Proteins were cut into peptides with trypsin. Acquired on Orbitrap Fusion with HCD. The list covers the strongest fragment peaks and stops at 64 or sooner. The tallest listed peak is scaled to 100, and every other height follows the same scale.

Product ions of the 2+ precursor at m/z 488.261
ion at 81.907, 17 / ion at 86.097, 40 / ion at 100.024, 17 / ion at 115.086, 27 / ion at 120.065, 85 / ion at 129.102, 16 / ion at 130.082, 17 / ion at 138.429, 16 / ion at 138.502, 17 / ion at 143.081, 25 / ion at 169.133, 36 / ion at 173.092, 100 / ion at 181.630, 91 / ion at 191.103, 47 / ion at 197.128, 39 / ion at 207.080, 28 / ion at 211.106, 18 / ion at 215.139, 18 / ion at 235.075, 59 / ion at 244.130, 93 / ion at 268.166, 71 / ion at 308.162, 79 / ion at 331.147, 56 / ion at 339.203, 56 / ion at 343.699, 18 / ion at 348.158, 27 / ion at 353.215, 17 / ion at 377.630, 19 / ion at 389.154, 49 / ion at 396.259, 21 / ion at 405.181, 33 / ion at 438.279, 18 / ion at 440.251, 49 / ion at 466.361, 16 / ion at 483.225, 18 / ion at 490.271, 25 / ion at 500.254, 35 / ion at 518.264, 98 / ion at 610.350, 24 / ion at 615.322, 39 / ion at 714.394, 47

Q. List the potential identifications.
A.
1. M[Oxidation]SLGLPVAAT - 99%

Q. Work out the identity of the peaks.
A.
173.092,y2-H2O
518.264,b5
244.130,y3-H2O
120.065,y1
268.166,internal GLP
235.075,b2
339.203,internal PVAA
440.251,y5-H2O
714.394,b7
191.103,y2
86.097,imm. L/I
615.322,b6
197.128,internal PV
169.133,internal PV-CO
500.254,b5-H2O
405.181,b4
207.080,a2
115.086,internal AA-CO
348.158,b3
490.271,a5
143.081,internal AA
610.350,y7-H2O